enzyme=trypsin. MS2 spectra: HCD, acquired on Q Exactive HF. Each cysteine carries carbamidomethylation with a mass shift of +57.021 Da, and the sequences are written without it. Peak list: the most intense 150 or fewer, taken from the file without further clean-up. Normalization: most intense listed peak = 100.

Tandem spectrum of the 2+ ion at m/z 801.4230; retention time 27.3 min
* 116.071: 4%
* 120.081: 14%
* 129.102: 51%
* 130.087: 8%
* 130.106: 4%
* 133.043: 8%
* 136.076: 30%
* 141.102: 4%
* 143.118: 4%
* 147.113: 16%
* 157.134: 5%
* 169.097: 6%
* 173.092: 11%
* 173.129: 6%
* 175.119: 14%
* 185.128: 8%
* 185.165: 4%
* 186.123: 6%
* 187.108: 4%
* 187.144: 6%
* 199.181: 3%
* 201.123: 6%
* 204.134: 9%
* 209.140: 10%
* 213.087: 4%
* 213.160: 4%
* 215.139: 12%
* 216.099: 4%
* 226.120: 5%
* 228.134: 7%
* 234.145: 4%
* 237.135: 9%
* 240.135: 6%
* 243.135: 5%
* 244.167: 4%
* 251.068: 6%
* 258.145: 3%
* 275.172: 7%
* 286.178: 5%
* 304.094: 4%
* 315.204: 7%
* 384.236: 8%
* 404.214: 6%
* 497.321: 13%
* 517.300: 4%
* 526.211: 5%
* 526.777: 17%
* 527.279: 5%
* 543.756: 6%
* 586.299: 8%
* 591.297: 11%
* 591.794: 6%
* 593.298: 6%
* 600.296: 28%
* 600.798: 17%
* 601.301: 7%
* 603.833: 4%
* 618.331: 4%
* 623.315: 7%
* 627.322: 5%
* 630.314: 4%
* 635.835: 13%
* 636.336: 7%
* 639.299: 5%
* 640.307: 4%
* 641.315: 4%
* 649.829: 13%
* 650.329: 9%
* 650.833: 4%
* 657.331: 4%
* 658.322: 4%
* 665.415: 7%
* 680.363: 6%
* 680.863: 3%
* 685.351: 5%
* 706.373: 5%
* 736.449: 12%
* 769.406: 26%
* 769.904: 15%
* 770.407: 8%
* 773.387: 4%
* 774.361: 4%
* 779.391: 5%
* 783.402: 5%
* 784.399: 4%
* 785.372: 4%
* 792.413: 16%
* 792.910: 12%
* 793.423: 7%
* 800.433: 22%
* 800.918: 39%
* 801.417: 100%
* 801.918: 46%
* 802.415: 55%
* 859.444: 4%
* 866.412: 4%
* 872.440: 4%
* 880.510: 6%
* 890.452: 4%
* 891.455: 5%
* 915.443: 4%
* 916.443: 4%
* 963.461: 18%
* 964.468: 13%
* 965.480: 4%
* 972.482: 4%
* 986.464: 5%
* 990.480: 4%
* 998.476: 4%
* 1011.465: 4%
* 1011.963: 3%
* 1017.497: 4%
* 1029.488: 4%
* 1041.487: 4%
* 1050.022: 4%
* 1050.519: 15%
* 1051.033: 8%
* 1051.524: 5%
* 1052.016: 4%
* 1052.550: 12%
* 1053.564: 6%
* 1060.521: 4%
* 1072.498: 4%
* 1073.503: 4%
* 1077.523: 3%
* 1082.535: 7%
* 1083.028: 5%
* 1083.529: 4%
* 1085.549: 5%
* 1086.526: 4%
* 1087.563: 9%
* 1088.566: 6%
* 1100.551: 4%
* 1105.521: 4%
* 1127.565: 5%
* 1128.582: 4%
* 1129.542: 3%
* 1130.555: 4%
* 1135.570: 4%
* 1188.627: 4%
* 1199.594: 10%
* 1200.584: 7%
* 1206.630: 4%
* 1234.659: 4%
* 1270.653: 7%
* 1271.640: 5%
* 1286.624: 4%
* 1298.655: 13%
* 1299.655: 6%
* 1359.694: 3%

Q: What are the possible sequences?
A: ELSGKDINEVIEAGK
ID confidence: almost certain

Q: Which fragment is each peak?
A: 147.113 = y1, 204.134 = y2, 275.172 = y3, 404.214 = y4, 517.300 = y5, 859.444 = y8, 1087.563 = y10, 1359.694 = y13, 680.363 = y13^2, 243.135 = b2, 630.314 = b6, 986.464 = b9, 1085.549 = b10, 129.102 = y1-H2O, 130.087 = y1-NH3, 186.123 = y2-H2O, 187.108 = y2-NH3, 258.145 = y3-NH3, 591.297 = b11-NH3^2, 215.139 = a2, 792.413 = precursor-H2O^2, 130.106 = y1-H2O iso1, 591.794 = b11-NH3^2 iso1, 680.863 = y13^2 iso1, 792.910 = precursor-H2O^2 iso1, 1088.566 = y10 iso1

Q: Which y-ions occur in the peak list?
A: y1, y2, y3, y4, y5, y8, y10 and y13.

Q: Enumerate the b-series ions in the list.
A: b2, b6, b9 and b10.

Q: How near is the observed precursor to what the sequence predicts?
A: The m/z should be 801.4227 in theory, so the error is +0.4 ppm.